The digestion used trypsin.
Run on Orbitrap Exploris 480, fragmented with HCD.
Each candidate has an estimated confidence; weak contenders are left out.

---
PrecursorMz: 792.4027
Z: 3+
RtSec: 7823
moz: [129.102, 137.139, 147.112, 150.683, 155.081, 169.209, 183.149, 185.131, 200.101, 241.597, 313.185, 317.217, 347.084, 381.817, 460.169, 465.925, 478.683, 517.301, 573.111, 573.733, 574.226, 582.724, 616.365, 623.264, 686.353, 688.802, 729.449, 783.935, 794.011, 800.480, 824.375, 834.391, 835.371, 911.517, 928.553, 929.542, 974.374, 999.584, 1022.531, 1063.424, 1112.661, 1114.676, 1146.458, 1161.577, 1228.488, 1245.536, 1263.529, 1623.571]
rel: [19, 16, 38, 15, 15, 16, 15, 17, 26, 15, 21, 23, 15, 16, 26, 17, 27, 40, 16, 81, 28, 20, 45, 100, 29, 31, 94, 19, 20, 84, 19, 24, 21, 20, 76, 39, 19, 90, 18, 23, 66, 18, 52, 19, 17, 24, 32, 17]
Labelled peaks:
y1 +K: 147.112
y3 +GL: 317.217
y5 +AE: 517.301
y6 +V: 616.365
y7 +I: 729.449
y8 +A: 800.480
y9 +Q: 928.553
y10 +A: 999.584
y11 +L: 1112.661
b5: 460.169
b12: 1063.424
b14 +TV: 1263.529
y1-H2O: 129.102
y9-NH3: 911.517
b11-H2O: 974.374
b13-H2O: 1146.458
b14-H2O: 1245.536
internal-AQ: 200.101
internal-LAQ: 313.185
Possible sequences:
- TGDDAGDGTTTATVLAQAIVAEGLK, good, 90%
PTMs: none
Elemental formula: C99H167N27O40
Bonds covered: 11 of 24
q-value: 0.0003
Neutral mass: 2374.186 Da
Order not fixed by the main ion series: T1-A5, G6-A12, T13-V14, A21-E22, G23-L24